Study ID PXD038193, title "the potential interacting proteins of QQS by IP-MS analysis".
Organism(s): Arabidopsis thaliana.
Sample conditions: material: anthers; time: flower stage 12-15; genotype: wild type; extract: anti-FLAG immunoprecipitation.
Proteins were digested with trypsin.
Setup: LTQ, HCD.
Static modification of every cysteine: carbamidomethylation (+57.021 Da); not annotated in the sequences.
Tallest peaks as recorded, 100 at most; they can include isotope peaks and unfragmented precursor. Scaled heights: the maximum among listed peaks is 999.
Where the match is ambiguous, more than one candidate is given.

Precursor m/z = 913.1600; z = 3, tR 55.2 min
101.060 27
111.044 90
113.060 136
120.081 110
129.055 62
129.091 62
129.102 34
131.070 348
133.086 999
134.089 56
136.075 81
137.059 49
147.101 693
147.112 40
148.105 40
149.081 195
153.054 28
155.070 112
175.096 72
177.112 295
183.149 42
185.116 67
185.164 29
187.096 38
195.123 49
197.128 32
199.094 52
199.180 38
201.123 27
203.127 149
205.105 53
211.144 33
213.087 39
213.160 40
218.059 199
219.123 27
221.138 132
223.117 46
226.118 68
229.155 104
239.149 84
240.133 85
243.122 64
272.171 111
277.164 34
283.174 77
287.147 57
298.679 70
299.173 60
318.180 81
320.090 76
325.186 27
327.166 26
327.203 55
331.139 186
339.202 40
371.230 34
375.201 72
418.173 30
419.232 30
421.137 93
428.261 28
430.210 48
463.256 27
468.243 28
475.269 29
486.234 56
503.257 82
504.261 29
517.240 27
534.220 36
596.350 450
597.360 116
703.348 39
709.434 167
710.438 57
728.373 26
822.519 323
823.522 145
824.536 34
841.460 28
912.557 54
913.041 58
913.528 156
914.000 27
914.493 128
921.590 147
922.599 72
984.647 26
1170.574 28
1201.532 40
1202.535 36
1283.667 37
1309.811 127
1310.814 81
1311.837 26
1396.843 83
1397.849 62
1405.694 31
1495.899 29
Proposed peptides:
1) GFLGQPQLEEALTGM[+15.9949]DLVIIPAGVPR (confidence 0.99)
Chemical formula: C123H201N31O37S; Theoretical neutral mass: 2736.4520 Da; Mass error: +2.2 ppm; Matched intensity: 28%; Backbone bonds with an ion: 13 of 25; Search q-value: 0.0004; Observed mass: 2736.458 Da; Residues the ladder does not order: G1-L3, P6-Q7, E9-A11, T13-L17, P21-A22, G23-V24, P25-R26
Annotated peaks: 120.081 = imm(F), 226.118 = PAG internal, 272.171 = y2, 298.679 = y6++, 299.173 = LGQ internal, 318.180 = b3, 320.090 = GM[+15.9949]D internal, 325.186 = PAGV internal, 339.202 = PQL internal, 375.201 = b4, 421.137 = TGM[+15.9949]D internal, 428.261 = y4, 468.243 = PQLE internal, 475.269 = a5, 486.234 = b5-NH3, 503.257 = b5, 504.261 = b5 iso1, 596.350 = y6, 709.434 = y7, 710.438 = y7 iso1, 728.373 = b7, 822.519 = y8, 823.522 = y8 iso1, 841.460 = b8, 921.590 = y9, 922.599 = y9 iso1, 1170.574 = b11, 1283.667 = b12
Probably co-isolated: GCIVSPDLSVLNLVIVK/2 at m/z 913.53, with 147.112 = y1, 218.059 = b2, 430.210 = b4, 517.240 = b5, 984.647 = y9, 1309.811 = y12, 1396.843 = y13, 1495.899 = y14